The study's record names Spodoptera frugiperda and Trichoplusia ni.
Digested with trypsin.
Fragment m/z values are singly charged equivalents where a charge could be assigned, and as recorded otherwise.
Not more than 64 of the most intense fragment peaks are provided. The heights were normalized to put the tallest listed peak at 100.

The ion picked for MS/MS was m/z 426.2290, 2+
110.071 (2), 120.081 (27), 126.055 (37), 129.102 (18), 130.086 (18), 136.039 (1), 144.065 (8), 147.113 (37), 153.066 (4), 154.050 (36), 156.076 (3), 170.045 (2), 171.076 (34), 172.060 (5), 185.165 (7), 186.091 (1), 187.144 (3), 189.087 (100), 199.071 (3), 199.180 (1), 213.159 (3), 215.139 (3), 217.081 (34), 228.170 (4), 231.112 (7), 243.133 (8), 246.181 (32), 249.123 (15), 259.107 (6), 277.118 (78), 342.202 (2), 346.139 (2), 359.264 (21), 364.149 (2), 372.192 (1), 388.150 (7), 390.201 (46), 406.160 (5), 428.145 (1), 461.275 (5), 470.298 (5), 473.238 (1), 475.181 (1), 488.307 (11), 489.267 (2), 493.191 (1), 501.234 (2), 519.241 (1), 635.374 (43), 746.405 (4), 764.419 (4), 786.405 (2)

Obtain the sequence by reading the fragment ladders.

Precursor m/z 426.2290, charge 2+, neutral mass 850.443 Da.

y fragments, read from the C-terminus, starting with one water and one proton (19.018):
y1 147.113: +128.095 = K
y2 246.181: +99.068 = V
y3 359.264: +113.083 = L/I
y4 488.307: +129.043 = E
y5 635.374: +147.067 = F
y6 764.419: +129.045 = E
From the end of the y ladder to the whole peptide (MH+): 87.03 = S

b ladder as read from the N-terminus, with a proton (1.007) as the base:
b2 217.081: +216.074 = a gap consistent with D + T, or E + S
b3 364.149: +147.068 = F
b4 493.191: +129.042 = E
Mass difference, last b ion to MH+ minus H2O: 340.25 = an open gap

So the match is SEFELVK, and its mass works out to 850.444 Da. The ladders do not distinguish L from I.

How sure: high, 99%
Matched peaks: {"120.081": "imm. F", "129.102": "y(1)-H2O", "130.086": "y(1)-NH3", "147.113": "y(1)", "185.165": "int(LV-CO)", "189.087": "a(2)", "199.071": "b(2)-H2O", "213.159": "int(LV)", "215.139": "int(EL-CO)", "217.081": "b(2)", "228.170": "y(2)-H2O", "243.133": "int(EL)", "246.181": "y(2)", "249.123": "int(EF-CO)", "259.107": "int(EF-H2O)", "277.118": "int(EF)", "342.202": "int(ELV)", "346.139": "b(3)-H2O", "359.264": "y(3)", "364.149": "b(3)", "372.192": "int(FEL-H2O)", "388.150": "int(EFE-H2O)", "390.201": "int(FEL)", "406.160": "int(EFE)", "470.298": "y(4)-H2O", "475.181": "b(4)-H2O", "488.307": "y(4)", "489.267": "int(FELV)", "493.191": "b(4)", "519.241": "int(EFEL)", "635.374": "y(5)", "746.405": "y(6)-H2O", "764.419": "y(6)"}